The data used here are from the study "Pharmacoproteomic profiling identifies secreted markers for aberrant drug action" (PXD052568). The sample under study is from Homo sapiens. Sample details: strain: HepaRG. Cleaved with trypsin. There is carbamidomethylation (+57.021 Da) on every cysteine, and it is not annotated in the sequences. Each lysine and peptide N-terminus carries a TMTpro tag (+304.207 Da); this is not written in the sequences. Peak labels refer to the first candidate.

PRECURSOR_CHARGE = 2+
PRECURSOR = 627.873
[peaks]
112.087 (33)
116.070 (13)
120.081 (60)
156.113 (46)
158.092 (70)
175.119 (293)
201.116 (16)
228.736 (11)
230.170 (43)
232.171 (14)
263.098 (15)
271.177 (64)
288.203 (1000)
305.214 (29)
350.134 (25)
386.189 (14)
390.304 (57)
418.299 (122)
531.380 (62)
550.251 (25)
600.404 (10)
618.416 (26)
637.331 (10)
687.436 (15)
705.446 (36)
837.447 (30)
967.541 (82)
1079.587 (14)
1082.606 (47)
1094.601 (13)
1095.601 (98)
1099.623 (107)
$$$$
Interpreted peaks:
  175.119 y1 +R
  288.203 y2 +L
  637.331 y5 +SFD
  837.447 y7 +LS
  418.299 b1 +L
  531.380 b2 +L
  618.416 b3 +S
  705.446 b4 +S
  967.541 b6 +FD
  158.092 y1-NH3
  271.177 y2-NH3
  600.404 b3-H2O
  687.436 b4-H2O
  390.304 a1
  350.134 internal-SFD
  112.087 imm. R-NH3
  120.081 imm. F
  305.214 intact tag
Possible identities: {"LLSSFDLR": "confident"}
Matched intensity: 81%; Protein: RNA polymerase II-associated protein 1 (RPAP1, Q9BWH6); Residues: 639-646; Organism: Homo sapiens; Order not shown by the fragments: F5-D6